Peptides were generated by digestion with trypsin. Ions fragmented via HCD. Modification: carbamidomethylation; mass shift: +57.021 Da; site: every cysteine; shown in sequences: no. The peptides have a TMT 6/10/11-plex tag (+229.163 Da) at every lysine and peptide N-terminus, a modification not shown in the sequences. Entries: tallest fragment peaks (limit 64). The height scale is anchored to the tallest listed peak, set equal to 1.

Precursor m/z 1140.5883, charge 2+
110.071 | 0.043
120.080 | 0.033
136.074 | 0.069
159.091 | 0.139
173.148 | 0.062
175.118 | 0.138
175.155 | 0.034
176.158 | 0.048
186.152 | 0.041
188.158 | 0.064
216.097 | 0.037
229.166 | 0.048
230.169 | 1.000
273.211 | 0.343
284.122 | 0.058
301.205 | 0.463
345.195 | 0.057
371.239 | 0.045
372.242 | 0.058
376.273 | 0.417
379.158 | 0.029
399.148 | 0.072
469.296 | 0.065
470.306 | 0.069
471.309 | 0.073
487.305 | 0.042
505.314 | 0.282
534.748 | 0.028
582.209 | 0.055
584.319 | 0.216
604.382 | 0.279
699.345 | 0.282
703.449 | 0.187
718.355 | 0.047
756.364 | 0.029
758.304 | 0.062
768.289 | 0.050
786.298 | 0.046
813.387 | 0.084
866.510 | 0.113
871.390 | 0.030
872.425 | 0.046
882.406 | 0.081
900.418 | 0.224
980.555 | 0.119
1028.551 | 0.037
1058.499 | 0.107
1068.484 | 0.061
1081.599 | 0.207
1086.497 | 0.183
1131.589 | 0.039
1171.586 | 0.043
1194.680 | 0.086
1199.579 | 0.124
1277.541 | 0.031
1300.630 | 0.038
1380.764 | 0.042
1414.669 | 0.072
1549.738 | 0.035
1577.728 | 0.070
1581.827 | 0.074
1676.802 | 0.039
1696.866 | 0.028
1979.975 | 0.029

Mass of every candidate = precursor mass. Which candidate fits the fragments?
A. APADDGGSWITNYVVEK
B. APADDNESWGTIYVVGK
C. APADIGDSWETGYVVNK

A, APADDGGSWITNYVVEK.

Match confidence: 99%
Peak labels: 136.074 = immonium Y, 159.091 = immonium W, 216.097 = int TN, 230.169 = cleaved tag, 273.211 = a1, 284.122 = int PAD, 301.205 = b1, 376.273 = y1, 379.158 = int TNY, 399.148 = int PADD, 469.296 = b3, 487.305 = y2-18, 505.314 = y2, 584.319 = b4, 604.382 = y3, 699.345 = b5, 703.449 = y4, 756.364 = b6, 813.387 = b7, 866.510 = y5, 872.425 = a8, 882.406 = b8-18, 900.418 = b8, 980.555 = y6, 1058.499 = a9, 1068.484 = b9-18, 1081.599 = y7, 1086.497 = b9, 1131.589 = p-18^2, 1171.586 = a10, 1194.680 = y8, 1199.579 = b10, 1300.630 = b11, 1380.764 = y9, 1414.669 = b12, 1549.738 = a13, 1577.728 = b13, 1581.827 = y12, 1676.802 = b14, 1696.866 = y13, 1979.975 = y16